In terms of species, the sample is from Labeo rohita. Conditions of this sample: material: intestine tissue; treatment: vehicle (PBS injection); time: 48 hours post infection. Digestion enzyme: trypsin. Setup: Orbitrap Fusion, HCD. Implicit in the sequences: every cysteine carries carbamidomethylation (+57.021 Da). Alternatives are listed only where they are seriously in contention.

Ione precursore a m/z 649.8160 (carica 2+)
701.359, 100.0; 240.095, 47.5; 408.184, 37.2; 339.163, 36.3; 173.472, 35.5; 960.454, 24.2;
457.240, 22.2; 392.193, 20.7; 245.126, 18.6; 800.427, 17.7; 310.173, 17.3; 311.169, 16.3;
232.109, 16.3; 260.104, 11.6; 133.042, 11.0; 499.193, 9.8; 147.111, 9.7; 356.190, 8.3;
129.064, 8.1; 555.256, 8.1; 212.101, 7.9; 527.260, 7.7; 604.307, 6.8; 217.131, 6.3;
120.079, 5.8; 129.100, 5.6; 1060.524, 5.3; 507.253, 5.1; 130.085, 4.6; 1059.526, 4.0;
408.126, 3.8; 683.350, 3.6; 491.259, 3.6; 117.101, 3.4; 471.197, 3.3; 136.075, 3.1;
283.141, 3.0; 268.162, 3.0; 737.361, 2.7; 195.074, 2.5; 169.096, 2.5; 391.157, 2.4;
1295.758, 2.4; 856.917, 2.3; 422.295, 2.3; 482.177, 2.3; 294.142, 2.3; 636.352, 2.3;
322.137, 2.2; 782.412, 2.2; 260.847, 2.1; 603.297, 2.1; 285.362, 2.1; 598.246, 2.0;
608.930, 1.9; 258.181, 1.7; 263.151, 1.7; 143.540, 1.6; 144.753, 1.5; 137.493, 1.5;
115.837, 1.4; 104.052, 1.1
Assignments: 147.111 = y1 | 310.173 = y2 | 457.240 = y3 | 604.307 = y4 | 701.359 = y5 | 800.427 = y6 | 960.454 = y7 | 1059.526 = y8 | 240.095 = b2 | 339.163 = b3 | 499.193 = b4 | 129.100 = y1-H2O | 130.085 = y1-NH3 | 322.137 = b3-NH3 | 212.101 = a2 | 311.169 = a3 | 471.197 = a4 | 217.131 = internal PF-CO | 232.109 = internal VC-CO | 245.126 = internal PF | 260.104 = internal VC | 392.193 = internal PFF | 491.259 = internal VPFF | 555.256 = internal PFFY | 120.079 = imm(F) | 133.042 = imm(C(cam)) | 136.075 = imm(Y)
Candidate sequences:
1. (-17.03)-QQVCVPFFYK (confidence 0.99)
Elemental formula: C63H87N13O15S
Calculated mass: 1297.6165 Da
Error: +0.7 ppm
Explained intensity: 72%
Bond coverage: 8 of 9
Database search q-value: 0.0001
Organism: Labeo rohita
Precursor neutral mass: 1297.617 Da
Residues whose order the peaks leave open: Q1-Q2